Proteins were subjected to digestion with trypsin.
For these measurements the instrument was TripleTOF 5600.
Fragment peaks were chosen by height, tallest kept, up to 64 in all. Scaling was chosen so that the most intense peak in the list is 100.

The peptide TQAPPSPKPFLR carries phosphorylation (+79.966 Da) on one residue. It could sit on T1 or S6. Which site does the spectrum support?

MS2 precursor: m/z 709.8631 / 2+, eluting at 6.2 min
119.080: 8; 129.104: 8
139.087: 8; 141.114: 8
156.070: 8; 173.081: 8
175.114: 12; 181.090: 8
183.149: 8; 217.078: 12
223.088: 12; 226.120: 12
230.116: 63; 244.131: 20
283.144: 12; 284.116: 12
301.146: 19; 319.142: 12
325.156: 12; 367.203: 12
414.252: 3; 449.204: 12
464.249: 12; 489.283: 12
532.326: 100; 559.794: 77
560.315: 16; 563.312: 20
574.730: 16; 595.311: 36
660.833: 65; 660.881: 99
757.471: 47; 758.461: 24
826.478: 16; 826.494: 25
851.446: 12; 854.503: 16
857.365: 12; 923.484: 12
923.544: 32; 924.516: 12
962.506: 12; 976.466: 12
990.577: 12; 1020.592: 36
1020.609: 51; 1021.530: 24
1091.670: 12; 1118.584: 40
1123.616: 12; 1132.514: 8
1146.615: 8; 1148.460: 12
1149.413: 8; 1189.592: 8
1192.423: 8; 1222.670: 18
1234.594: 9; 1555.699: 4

The site of modification is S6; the peptide is TQAPPS[+79.9663]PKPFLR. The modification must be on S6, not on T1, to fit b2 at 230.116, y9++ at 559.794 and y9 at 1118.584.

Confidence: 99%
Fragment matches: 230.116 b2, 283.144 b3-H2O, 301.146 b3, 532.326 y4, 559.794 y9++, 595.311 y10++, 660.881 precursor-H3PO4++, 757.471 y6, 826.494 y7-H3PO4, 923.544 y8-H3PO4, 1020.592 y9-H3PO4, 1021.530 y8, 1118.584 y9, 1146.615 b11-H3PO4, 1189.592 y10